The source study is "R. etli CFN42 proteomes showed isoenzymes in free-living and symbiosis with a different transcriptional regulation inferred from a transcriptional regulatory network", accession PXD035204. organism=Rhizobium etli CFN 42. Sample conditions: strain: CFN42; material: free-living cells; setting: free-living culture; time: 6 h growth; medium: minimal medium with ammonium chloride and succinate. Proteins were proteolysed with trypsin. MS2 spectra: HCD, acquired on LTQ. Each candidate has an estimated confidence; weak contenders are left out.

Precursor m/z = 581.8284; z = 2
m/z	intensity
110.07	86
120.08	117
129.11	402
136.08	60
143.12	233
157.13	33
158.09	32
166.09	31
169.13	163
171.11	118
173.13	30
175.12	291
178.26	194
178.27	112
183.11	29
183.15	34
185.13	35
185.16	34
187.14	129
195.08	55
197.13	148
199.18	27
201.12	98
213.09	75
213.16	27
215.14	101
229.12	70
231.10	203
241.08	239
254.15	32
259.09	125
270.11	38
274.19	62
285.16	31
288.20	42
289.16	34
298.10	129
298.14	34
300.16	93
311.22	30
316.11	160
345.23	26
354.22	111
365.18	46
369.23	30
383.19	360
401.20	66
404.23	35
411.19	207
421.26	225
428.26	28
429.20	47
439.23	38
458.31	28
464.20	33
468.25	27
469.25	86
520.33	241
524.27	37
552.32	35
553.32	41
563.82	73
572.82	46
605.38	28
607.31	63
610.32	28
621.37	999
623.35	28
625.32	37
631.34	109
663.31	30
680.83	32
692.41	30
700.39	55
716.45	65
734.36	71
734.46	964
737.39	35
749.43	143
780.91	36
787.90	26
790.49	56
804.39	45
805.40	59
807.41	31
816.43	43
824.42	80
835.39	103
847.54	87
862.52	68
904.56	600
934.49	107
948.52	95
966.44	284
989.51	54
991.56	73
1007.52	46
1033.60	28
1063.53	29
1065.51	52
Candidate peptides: {"EEGLLTVFVR": 0.99}
Intensity explained: 57%
Bond coverage: 9 of 9
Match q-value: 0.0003
Measured neutral mass: 1161.642 Da
Fragment assignments: 175.12 [y1], 274.19 [y2], 421.26 [y3], 520.33 [y4], 621.37 [y5], 734.46 [y6], 847.54 [y7], 904.56 [y8], 1033.60 [y9], 259.09 [b2], 316.11 [b3], 429.20 [b4], 158.09 [y1-NH3], 404.23 [y3-NH3], 716.45 [y6-H2O], 241.08 [b2-H2O], 298.10 [b3-H2O], 411.19 [b4-H2O], 524.27 [b5-H2O], 625.32 [b6-H2O], 231.10 [a2], 401.20 [a4], 572.82 [parent-H2O++], 143.12 [internal-GL-CO], 171.11 [internal-GL], 173.13 [internal-TV-CO], 183.11 [internal-TV-H2O], 187.14 [internal-LT-CO], 197.13 [internal-LT-H2O], 201.12 [internal-TV], 215.14 [internal-LT], 300.16 [internal-EGL], 120.08 [imm. F]